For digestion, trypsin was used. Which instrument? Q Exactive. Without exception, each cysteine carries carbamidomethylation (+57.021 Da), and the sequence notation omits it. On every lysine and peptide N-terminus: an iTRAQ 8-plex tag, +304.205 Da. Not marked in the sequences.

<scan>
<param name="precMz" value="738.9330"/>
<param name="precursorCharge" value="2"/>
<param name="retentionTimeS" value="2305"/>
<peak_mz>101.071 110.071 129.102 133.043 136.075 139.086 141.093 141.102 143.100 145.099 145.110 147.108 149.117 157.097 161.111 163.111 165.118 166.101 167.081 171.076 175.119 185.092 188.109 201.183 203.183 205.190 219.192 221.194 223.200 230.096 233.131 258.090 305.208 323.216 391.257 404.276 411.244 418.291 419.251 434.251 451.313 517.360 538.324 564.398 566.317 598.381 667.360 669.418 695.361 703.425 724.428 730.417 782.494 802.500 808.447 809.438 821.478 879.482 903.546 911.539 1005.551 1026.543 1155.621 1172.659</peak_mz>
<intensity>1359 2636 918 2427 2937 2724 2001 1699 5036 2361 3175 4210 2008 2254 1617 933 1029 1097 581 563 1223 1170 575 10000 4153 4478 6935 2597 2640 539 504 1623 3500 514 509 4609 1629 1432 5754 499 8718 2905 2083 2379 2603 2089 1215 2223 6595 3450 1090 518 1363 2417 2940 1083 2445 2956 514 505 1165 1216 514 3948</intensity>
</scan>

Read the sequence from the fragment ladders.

The precursor sits at m/z 738.9330 with charge 2+, so the neutral mass is 1475.851 Da.

Beginning at water plus a proton (19.018), read the y ions from the C-terminus:
y1 451.313: +432.295 = K(+304.21)
y2 598.381: +147.068 = F
y3 669.418: +71.037 = A
y4 782.494: +113.076 = L/I
y5 911.539: +129.045 = E
The last y ion falls 565.32 short of MH+, which corresponds to possibly F + N, after taking off the terminal +304.21 (order not shown)

b series, read from the N-terminus, starting from a proton (1.007):
b1 419.251: +418.244 = N with the terminal +304.21
b2 566.317: +147.066 = F
b3 695.361: +129.044 = E
b4 808.447: +113.086 = L/I
b5 879.482: +71.035 = A
b6 1026.543: +147.061 = F
The whole peptide (MH+ - H2O) lies 432.31 above the last b ion, matching K(+304.21)

Calculated mass 1475.860 Da; matched peptide NFEIAFK. The ladders do not distinguish L from I.

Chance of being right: 0.99
Ion assignments:
451.313 → y1
598.381 → y2
669.418 → y3
782.494 → y4
911.539 → y5
419.251 → b1
566.317 → b2
695.361 → b3
808.447 → b4
879.482 → b5
1026.543 → b6
391.257 → a1
538.324 → a2
667.360 → a3
730.417 → precursor-NH3 2+
305.208 → cleaved tag